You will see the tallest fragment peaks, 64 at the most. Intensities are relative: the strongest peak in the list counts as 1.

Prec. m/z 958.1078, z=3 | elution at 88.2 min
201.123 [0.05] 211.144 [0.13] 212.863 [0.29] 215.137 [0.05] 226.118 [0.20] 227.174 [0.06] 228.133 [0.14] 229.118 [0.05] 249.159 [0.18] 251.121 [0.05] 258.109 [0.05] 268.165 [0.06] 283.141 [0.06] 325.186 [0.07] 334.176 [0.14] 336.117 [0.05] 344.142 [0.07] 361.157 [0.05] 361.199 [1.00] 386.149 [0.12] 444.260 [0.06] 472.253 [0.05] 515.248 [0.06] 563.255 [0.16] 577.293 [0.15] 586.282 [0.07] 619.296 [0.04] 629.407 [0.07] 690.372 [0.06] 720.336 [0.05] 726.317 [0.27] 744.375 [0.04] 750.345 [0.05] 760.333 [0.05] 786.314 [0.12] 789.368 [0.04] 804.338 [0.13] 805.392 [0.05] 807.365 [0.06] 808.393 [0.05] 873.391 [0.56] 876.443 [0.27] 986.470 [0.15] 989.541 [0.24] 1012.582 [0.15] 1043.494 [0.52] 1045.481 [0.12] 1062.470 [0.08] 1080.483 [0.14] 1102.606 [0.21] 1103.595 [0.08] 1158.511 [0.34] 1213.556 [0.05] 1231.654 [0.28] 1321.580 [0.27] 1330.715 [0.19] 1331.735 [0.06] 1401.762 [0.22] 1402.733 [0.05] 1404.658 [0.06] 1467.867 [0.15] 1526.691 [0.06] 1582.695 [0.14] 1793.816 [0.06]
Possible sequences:
1) LYPQC[+57.0215]GPYTPLGGFYDGLFYSDWR [0.90]
PTMs: carbamidomethylation on C5; Calculated mass: 2871.3003 Da; Error: +0.4 ppm; Bond coverage: 11 of 23; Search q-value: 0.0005; From protein: Fibrinogen C-terminal domain-containing protein (DPMN_048702, A0A9D4DC24); Species: Dreissena polymorpha; Neutral mass: 2871.302 Da
Annotated peaks:
211.144 internal-PL
226.118 internal-PQ
228.133 internal-LGG
249.159 a(2)
268.165 internal-PLG
325.186 internal-PLGG
336.117 internal-YDG
361.199 y(2)
386.149 internal-PQC[+57.0215]
472.253 internal-PLGGF
563.255 y(4)
726.317 y(5)
873.391 y(6)
986.470 y(7)
1043.494 y(8)
1062.470 b(9)-H2O
1080.483 b(9)
1158.511 y(9)
1321.580 y(10)
1404.658 b(13)
1582.695 y(13)

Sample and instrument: Sample organism: Dreissena polymorpha. Peptides were produced with trypsin as the protease. Run on Q Exactive.